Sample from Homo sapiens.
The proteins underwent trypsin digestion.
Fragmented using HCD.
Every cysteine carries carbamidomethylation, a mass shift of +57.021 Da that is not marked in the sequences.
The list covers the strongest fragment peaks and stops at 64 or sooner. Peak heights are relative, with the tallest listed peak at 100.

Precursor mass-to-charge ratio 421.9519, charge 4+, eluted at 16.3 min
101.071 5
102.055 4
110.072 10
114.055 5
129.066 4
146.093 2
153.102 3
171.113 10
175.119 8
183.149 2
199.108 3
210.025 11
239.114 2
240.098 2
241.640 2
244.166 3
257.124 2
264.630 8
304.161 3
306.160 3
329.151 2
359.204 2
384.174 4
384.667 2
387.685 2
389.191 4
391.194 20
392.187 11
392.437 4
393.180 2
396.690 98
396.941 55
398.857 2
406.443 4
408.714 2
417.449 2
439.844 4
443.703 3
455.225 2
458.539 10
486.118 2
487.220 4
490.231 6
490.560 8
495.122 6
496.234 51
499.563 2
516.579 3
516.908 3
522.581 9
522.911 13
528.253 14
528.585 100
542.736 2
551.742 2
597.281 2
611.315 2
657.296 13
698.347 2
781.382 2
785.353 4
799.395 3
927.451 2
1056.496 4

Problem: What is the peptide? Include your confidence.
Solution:
1. TPLRDESTQEHSER, probability 99%

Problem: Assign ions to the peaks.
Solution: y13(3+) (528.585) | y13(4+) (396.690) | y13(4+) M+1 (396.941) | y12(3+) (496.234) | y3 (391.194) | y4 (528.253) | y5 (657.296) | immonium H (110.072) | a2 (171.113) | y11(3+) (458.539) | y4(2+) (264.630) | y1 (175.119) | immonium Q (101.071) | y6 (785.353) | y8(2+) (487.220) | immonium E (102.055) | y6-18(2+) (384.174) | b7 (799.395) | y7(2+) (443.703) | y2 (304.161) | b2 (199.108) | p-18(4+) (417.449) | internal PLRDE (611.315) | internal PLRDES (698.347) | y6-17(2+) (384.667) | y6(2+) (393.180) | b7-18 (781.382) | y9(2+) (551.742) | y9-18(2+) (542.736) | y5(2+) (329.151)